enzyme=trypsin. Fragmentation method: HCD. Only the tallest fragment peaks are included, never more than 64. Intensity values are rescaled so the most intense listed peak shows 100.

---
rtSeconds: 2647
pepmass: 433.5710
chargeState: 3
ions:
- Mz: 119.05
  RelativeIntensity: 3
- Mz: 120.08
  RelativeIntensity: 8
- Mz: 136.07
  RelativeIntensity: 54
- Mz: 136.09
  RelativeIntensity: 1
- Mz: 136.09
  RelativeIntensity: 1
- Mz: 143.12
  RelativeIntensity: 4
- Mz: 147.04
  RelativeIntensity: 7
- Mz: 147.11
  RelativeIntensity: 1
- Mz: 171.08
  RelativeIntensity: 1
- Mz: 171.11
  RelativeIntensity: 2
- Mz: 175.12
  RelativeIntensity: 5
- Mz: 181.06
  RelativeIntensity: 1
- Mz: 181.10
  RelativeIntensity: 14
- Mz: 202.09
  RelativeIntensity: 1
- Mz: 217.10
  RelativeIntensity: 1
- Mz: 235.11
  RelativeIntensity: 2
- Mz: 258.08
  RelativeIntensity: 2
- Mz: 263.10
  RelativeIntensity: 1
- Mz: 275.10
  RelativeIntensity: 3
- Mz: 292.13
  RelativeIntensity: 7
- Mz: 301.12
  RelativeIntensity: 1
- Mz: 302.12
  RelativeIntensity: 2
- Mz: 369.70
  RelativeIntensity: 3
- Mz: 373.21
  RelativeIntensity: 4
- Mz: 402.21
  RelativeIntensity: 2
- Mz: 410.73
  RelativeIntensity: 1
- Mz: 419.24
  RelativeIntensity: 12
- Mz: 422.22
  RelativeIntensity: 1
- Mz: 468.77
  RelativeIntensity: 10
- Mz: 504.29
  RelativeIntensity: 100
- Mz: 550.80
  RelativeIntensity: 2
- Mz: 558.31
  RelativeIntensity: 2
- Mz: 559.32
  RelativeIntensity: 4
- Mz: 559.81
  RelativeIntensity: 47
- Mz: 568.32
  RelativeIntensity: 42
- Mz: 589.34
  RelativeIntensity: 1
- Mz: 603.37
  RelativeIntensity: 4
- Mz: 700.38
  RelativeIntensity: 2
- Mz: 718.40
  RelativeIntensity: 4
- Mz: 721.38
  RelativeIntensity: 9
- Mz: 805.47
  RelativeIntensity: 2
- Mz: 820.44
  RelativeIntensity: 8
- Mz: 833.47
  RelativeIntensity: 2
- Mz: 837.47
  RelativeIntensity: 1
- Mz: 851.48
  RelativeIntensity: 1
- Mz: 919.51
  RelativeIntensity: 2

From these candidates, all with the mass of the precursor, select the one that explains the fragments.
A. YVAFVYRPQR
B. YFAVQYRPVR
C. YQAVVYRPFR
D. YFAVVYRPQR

Answer: C
Matches among the b and y ions: 2 for A, 2 for B, 8 for C and 2 for D.

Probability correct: 99%
Matched peaks: y1 = 175.12 | y3 = 419.24 | y5++ = 369.70 | y6 = 837.47 | y7++ = 468.77 | y8++ = 504.29 | y9++ = 568.32 | b2 = 292.13 | y3-NH3 = 402.21 | y4-NH3 = 558.31 | y5-NH3 = 721.38 | y6-NH3 = 820.44 | y6-NH3++ = 410.73 | y7-NH3 = 919.51 | y9-NH3++ = 559.81 | b2-NH3 = 275.10 | AV-CO internal = 143.12 | AV internal = 171.11 | immonium F = 120.08 | immonium Y = 136.07